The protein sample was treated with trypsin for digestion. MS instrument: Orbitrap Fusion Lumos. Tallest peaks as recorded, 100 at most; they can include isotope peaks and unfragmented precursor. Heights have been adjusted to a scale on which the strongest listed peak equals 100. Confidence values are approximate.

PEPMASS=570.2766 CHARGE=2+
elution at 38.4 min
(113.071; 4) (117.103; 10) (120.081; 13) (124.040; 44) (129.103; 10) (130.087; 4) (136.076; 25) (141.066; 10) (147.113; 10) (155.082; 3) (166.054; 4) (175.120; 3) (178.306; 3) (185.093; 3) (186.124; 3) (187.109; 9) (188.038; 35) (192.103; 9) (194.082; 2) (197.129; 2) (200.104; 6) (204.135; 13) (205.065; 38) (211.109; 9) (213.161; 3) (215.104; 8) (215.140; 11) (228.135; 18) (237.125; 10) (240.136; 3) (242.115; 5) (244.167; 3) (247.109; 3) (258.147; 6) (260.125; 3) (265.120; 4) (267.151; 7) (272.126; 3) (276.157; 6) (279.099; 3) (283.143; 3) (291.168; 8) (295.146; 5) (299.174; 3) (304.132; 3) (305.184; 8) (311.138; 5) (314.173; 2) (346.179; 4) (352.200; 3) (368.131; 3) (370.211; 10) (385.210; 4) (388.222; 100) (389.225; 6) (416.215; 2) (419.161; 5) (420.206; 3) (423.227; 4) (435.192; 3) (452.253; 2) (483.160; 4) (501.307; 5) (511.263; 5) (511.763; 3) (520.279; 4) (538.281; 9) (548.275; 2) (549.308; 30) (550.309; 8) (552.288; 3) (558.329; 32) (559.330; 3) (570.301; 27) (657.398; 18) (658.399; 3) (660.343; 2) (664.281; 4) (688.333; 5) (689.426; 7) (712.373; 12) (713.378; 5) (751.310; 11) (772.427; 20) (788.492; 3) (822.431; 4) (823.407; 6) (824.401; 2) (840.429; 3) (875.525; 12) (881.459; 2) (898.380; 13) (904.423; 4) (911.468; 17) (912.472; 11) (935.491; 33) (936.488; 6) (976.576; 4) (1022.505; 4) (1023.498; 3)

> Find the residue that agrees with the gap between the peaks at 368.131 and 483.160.
The spacing comes out at 115.029. That corresponds to aspartate (D), residue mass 115.027.

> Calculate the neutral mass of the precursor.
1138.539 Da. Working: subtract the proton mass 1.00728 from the m/z, then multiply by 2.

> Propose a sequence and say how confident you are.
  GM[Oxidation]YDVGLPSGK	0.99

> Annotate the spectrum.
y1-H2O = 129.103, y1-NH3 = 130.087, imm Y = 136.076, b2-CH4SO = 141.066, y1 = 147.113, y2-H2O = 186.124, y2-NH3 = 187.109, y2 = 204.135, b2 = 205.065, int PSG = 242.115, int DVG = 272.126, y3 = 291.168, b3-CH4SO = 304.132, b3 = 368.131, y4-H2O = 370.211, int DVGL = 385.210, y4 = 388.222, y4 iso1 = 389.225, b4-CH4SO = 419.161, int YDVG = 435.192, b4 = 483.160, y5 = 501.307, precursor-CH4SO(2+) = 538.281, y6 = 558.329, y6 iso1 = 559.330, y7 = 657.398, y7 iso1 = 658.399, b7-CH4SO = 688.333, y8 = 772.427, y9 = 935.491, y9 iso1 = 936.488